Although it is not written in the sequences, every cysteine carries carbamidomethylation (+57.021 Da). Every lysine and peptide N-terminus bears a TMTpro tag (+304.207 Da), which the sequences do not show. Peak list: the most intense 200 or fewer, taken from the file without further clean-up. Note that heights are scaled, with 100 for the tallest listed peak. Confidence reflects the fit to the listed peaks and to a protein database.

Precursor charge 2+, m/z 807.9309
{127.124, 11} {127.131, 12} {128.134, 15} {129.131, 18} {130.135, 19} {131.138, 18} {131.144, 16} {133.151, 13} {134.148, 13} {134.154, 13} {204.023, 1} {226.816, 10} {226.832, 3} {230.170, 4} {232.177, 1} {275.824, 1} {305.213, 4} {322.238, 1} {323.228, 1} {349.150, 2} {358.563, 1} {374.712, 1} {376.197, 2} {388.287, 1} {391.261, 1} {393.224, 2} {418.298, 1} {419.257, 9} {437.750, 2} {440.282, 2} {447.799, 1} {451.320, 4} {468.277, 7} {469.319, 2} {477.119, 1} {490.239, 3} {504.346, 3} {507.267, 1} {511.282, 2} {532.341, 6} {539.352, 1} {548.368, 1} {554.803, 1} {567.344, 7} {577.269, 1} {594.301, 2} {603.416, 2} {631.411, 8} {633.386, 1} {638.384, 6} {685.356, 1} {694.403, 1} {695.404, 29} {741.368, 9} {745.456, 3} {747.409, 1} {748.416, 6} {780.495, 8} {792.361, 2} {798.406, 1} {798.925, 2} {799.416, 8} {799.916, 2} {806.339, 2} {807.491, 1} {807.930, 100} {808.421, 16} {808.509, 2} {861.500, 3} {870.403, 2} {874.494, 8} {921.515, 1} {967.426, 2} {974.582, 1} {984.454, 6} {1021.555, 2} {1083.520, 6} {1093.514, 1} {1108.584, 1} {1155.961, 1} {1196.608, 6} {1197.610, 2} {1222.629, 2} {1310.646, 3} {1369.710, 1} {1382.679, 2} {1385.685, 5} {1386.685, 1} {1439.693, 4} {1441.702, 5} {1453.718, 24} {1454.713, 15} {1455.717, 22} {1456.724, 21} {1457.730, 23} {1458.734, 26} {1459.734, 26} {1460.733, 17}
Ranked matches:
1) NLVNEFSNFAR	0.99
Chemical formula: C66[13C]7H112N18[15N]2O21
Theoretical neutral mass: 1613.8486 Da
Precursor mass error: -0.9 ppm
Matched intensity: 52%
Cleavages seen: 9 of 10
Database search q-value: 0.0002
Protein match: histidine kinase (ntrY, Q6MIW0)
Organism: Bdellovibrio bacteriovorus
Residues whose order the peaks leave open: A10-R11
Matched peaks: 807.930 [prec^2], 130.135 [tag reporter], 131.138 [tag reporter], 129.131 [tag reporter], 131.144 [tag reporter], 128.134 [tag reporter], 134.154 [tag reporter], 134.148 [tag reporter], 133.151 [tag reporter], 127.131 [tag reporter], 127.124 [tag reporter], 741.368 [y6], 419.257 [b1], 631.411 [b3], 799.416 [prec-17^2], 874.494 [b5], 984.454 [y8], 1083.520 [y9], 532.341 [b2], 1196.608 [y10], 305.213 [intact tag], 745.456 [b4], 490.239 [y4-17], 504.346 [a2], 798.925 [prec-18^2], 967.426 [y8-17], 1197.610 [y10 iso1], 393.224 [y3], 349.150 [internal FSN], 376.197 [y3-17], 799.916 [prec-17^2 iso1], 603.416 [a3], 870.403 [y7], 1222.629 [b8], 1021.555 [b6], 594.301 [y5], 391.261 [a1], 507.267 [y4], 577.269 [y5-17], 1108.584 [b7], 1369.710 [b9]

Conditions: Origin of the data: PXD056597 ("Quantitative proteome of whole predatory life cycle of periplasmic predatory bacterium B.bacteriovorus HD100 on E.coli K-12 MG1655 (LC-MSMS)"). organism=Bdellovibrio bacteriovorus HD100. Recorded for this sample: strain: HD100 and K-12 MG1655; material: cell pellet; genotype: wild type; medium: Ca/HEPES buffer. Enzymatic digestion was performed using trypsin. Mass spectrometer: Orbitrap Fusion Lumos.